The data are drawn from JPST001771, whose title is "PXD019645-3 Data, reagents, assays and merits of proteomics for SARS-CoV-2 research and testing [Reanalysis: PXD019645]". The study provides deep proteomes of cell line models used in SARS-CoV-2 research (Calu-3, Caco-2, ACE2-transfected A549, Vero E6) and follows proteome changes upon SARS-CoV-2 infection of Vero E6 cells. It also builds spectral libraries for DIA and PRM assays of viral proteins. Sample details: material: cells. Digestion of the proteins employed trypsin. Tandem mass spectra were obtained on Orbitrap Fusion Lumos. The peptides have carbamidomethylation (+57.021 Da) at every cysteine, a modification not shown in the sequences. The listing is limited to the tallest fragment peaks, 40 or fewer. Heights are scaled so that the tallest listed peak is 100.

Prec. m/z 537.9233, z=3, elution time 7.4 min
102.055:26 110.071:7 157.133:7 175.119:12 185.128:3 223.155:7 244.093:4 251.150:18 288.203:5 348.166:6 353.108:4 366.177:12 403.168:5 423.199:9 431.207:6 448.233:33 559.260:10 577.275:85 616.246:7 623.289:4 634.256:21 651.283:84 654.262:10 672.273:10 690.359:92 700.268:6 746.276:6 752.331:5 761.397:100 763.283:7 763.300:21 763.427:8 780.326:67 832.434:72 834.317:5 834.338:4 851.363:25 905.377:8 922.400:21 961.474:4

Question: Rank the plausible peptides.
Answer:
1. HLDGNNEAALECLR, probability 99%

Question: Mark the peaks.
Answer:
  102.055 Imm-E
  110.071 Imm-H
  157.133 int(AL-CO)
  175.119 y1+
  185.128 int(AL)
  223.155 a2+
  244.093 int(NE)
  251.150 b2+
  288.203 y2+
  348.166 b3-H2O+
  366.177 b3+
  423.199 b4+
  431.207 y3-NH3+
  448.233 y3+
  559.260 y4-H2O+
  577.275 y4+
  623.289 a6+
  634.256 b6-NH3+
  651.283 b6+
  690.359 y5+
  752.331 a7+
  761.397 y6+
  763.300 b7-NH3+
  780.326 b7+
  832.434 y7+
  834.338 b8-NH3+
  851.363 b8+
  905.377 b9-NH3+
  922.400 b9+
  961.474 y8+

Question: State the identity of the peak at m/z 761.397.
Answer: The ion observed at m/z 761.397 is y6+. It represents the last 6 residues (ALECLR), charge 1+.

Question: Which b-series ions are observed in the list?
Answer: b2, b3, b4, b6, b7, b8 and b9.

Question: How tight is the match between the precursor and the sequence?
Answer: That is an error of +0.6 ppm, since the calculated m/z is 537.9230.